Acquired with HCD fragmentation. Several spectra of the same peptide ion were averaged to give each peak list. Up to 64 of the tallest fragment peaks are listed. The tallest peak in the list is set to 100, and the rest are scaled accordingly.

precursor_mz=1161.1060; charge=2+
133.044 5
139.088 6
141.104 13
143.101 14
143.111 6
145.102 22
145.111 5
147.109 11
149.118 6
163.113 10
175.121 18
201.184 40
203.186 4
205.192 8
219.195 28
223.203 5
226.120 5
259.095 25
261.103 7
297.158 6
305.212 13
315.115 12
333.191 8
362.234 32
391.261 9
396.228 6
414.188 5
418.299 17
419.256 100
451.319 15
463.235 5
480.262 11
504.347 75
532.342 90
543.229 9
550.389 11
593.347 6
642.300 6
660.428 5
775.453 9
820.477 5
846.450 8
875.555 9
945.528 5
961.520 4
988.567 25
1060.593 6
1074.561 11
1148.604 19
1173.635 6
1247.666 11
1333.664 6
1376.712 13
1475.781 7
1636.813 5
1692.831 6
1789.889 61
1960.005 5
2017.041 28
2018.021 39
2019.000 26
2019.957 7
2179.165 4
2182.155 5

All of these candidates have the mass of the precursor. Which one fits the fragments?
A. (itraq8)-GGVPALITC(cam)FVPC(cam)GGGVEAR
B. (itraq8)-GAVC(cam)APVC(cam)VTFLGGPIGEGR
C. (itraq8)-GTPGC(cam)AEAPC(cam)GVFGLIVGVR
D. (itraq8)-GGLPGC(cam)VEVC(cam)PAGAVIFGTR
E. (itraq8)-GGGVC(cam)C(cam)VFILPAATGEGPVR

Answer: D, (itraq8)-GGLPGC(cam)VEVC(cam)PAGAVIFGTR. Matching the b and y ions to the spectrum gives 5 for A, 6 for B, 3 for C, 21 for D and 4 for E.

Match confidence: firm, 99%
Interpreted peaks: Imm-C(cam) = 133.04; y1 = 175.12; PAG internal = 226.12; PAGA internal = 297.16; tag ion = 305.21; PGC(cam) internal = 315.12; y3 = 333.19; b1 = 362.23; a2 = 391.26; PAGAV internal = 396.23; PGC(cam)V internal = 414.19; b2 = 419.26; y4-NH3 = 463.24; y4 = 480.26; a3 = 504.35; b3 = 532.34; PGC(cam)VE internal = 543.23; y5 = 593.35; PGC(cam)VEV internal = 642.30; y8 = 820.48; b6 = 846.45; b7 = 945.53; y10 = 988.57; b8 = 1074.56; y11 = 1148.60; b9 = 1173.64; y12 = 1247.67; b10 = 1333.66; y13 = 1376.71; y14 = 1475.78; y16 = 1692.83; y17 = 1789.89; y19 = 1960.01